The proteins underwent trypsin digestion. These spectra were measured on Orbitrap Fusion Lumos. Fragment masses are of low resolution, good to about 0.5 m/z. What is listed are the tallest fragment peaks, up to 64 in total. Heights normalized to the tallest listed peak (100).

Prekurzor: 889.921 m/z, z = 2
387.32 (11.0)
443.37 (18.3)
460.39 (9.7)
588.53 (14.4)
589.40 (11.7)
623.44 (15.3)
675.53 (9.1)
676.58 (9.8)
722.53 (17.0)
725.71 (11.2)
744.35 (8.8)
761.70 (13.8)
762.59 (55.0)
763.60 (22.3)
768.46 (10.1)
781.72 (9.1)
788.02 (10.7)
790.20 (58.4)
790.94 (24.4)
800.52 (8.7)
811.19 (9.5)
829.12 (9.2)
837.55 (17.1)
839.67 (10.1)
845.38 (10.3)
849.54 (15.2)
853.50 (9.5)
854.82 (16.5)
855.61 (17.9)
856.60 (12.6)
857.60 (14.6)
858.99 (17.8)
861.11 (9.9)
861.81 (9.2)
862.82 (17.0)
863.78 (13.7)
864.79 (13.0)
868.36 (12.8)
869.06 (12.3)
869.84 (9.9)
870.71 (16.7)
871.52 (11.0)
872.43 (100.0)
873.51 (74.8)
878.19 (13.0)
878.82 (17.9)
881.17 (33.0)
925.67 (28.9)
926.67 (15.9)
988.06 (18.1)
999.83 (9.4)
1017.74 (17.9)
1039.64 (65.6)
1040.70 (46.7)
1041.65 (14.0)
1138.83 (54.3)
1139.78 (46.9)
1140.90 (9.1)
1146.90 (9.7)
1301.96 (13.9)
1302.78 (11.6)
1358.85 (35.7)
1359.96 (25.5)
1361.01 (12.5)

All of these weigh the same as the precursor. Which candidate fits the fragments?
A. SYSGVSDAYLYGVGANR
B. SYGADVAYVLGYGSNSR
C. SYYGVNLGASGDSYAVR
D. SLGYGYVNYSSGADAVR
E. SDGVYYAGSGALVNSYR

SLGYGYVNYSSGADAVR (D). The counts of b and y ions that match are 1 for A, 3 for B, 2 for C, 13 for D and 0 for E.

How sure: 0.99
Interpreted peaks:
1039.64 y10
790.20 y15++
762.59 y8
1138.83 y11
1139.78 y11 iso1
1040.70 y10 iso1
1358.85 y13
881.17 prec-H2O++
925.67 y9
1359.96 y13 iso1
763.60 y8 iso1
1017.74 b9
837.55 b8-NH3
722.53 b7-H2O
926.67 y9 iso1
623.44 b6-H2O
588.53 y6
1301.96 y12
761.70 y14++
460.39 b5-H2O or y4
675.53 y7